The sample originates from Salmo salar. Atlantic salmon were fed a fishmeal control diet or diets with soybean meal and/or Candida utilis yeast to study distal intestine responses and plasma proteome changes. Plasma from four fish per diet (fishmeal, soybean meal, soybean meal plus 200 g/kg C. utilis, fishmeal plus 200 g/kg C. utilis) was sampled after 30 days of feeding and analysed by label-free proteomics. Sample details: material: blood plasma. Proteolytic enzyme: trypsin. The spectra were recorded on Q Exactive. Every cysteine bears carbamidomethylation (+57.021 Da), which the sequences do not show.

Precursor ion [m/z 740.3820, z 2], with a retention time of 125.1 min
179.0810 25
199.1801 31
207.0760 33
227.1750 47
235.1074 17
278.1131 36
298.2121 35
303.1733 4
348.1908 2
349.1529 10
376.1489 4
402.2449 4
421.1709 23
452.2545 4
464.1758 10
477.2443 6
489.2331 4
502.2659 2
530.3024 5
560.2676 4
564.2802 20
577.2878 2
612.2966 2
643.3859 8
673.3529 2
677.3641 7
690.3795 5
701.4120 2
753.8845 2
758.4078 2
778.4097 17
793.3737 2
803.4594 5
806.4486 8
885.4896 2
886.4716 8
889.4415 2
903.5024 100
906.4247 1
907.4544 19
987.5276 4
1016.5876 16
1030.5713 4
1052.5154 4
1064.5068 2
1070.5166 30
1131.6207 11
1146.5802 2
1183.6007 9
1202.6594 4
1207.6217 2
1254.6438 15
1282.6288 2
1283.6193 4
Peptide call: (+43.01)-YAADIPYLQNLR
Assignment confidence: fairly high, 90%
Modifications: carbamylation on the N-terminus
Chemical formula: C67H102N18O20
Calculated mass: 1478.7518 Da
Precursor error: -1.6 ppm
Share of listed intensity explained: 46%
From protein: Apolipoprotein B-100 isoform X1 (apobb.1, A0A1S3M8X5)
Location: 1209-1220
Measured neutral mass: 1478.749 Da
Fragment ions:
y3: 402.2449
y4: 530.3024
y5: 643.3859
y6: 806.4486
y7: 903.5024
y7++: 452.2545
y8: 1016.5876
y9: 1131.6207
y10: 1202.6594
b1: 207.0760
b2: 278.1131
b3: 349.1529
b4: 464.1758
y7-NH3: 886.4716
a1: 179.0810
int DIPY: 489.2331
int PYLQ: 502.2659